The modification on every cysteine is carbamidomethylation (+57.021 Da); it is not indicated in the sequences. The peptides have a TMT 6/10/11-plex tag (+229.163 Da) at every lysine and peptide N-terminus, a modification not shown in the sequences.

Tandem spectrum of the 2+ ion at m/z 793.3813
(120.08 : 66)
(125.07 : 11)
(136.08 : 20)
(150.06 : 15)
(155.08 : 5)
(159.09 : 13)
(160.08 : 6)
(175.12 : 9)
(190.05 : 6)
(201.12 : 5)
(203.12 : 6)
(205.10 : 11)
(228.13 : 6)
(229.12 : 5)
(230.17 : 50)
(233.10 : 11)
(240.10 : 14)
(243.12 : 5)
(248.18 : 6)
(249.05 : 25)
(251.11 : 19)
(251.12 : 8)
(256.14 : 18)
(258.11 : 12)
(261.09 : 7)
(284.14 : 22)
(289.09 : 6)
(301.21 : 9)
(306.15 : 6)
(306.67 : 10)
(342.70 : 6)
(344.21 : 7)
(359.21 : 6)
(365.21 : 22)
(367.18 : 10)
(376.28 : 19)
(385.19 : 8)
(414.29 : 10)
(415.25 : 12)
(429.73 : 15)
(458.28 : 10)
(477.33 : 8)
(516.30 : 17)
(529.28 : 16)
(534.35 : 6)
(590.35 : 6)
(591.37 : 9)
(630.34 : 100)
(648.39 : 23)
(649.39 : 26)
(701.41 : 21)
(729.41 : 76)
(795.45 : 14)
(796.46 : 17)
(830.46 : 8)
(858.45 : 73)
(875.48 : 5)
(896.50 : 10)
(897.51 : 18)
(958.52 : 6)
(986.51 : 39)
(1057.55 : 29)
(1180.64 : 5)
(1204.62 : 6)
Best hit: NATNVEQAFMTM
Match probability: 0.99
Alternatives: none
PTMs: only the fixed ones | Precursor mass error: +0.1 ppm | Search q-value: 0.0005
Annotation:
Imm-F	120.08
y1	150.06
int(VE-CO)	201.12
int(VE)	229.12
tag ion	230.17
y2-H2O	233.10
int(EQ-H2O)	240.10
y2	251.11
int(EQ)	258.11
b1	344.21
b2	415.25
b3	516.30
b4	630.34
a5	701.41
b5	729.41
a6	830.46
b6	858.45
a7	958.52
b7	986.51
b8	1057.55
b9	1204.62

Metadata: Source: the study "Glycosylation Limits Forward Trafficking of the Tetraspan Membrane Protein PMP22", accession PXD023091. The sample was sourced from Homo sapiens. Conditions of this sample: strain: HEK293; material: cell lysate; treatment: anti-myc co-immunoprecipitation (PMP22 bait); extract: anti-myc immunoprecipitate; method: TMT 6-plex, MudPIT LC-MS/MS. Enzymatic digestion was performed using trypsin. Spectra were acquired by HCD fragmentation.